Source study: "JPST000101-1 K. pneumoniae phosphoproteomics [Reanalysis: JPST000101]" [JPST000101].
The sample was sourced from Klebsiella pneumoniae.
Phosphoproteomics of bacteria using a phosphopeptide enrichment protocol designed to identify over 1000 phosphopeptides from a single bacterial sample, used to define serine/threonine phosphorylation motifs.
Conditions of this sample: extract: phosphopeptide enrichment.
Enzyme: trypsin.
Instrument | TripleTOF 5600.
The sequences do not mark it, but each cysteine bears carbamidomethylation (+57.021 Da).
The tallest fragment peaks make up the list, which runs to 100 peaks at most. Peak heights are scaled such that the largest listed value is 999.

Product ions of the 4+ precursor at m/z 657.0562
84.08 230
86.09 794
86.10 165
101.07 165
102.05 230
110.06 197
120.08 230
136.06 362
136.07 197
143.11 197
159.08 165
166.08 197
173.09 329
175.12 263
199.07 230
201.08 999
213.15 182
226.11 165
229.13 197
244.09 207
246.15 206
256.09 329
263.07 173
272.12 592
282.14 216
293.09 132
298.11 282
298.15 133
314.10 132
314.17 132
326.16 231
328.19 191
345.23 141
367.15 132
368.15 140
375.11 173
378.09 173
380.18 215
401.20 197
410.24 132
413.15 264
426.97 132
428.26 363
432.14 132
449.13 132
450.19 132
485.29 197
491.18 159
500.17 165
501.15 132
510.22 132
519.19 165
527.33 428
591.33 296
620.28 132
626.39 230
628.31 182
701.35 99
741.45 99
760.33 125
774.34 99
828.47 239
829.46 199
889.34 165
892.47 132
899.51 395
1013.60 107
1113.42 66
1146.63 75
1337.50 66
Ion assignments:
591.33 y5
892.47 y8
201.08 b2
272.12 b3
889.34 b8
1337.50 b12
229.13 y2-17
527.33 y5-64
899.51 y9-64
Assignment: AEAVCDQDAM(+15.99)DDVILASDVVM(+15.99)VAR
Estimated probability: 60%